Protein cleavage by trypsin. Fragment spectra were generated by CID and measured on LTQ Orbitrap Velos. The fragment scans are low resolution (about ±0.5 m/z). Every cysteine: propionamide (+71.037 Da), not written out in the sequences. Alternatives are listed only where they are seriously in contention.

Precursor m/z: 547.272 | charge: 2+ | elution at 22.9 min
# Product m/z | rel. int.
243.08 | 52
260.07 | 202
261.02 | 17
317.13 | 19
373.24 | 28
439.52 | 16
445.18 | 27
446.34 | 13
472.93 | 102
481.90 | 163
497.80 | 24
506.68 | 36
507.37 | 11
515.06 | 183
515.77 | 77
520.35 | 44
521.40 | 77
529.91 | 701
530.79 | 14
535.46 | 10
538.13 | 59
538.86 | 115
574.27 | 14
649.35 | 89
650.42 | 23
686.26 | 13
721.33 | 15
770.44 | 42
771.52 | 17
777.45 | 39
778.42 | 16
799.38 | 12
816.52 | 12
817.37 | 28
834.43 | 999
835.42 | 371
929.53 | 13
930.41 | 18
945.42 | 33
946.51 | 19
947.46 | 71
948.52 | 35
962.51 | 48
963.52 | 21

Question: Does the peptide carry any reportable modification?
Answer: Yes, record oxidation on M6.

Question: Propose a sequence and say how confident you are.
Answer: MQGQEM[Oxidation]ILK
How sure: very strong, 99%

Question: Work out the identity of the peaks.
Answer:
b2-NH3	243.08
b2	260.07
y3	373.24
b4	445.18
y8-H2O++	472.93
y8++	481.90
y4	520.35
b5	574.27
y5	649.35
y5 iso1	650.42
y6	777.45
y6 iso1	778.42
y7	834.43
y7 iso1	835.42
y8-NH3	945.42
y8-NH3 iso1	946.51
b8	947.46
b8 iso1	948.52
y8	962.51
y8 iso1	963.52

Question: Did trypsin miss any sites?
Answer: No missed cleavages.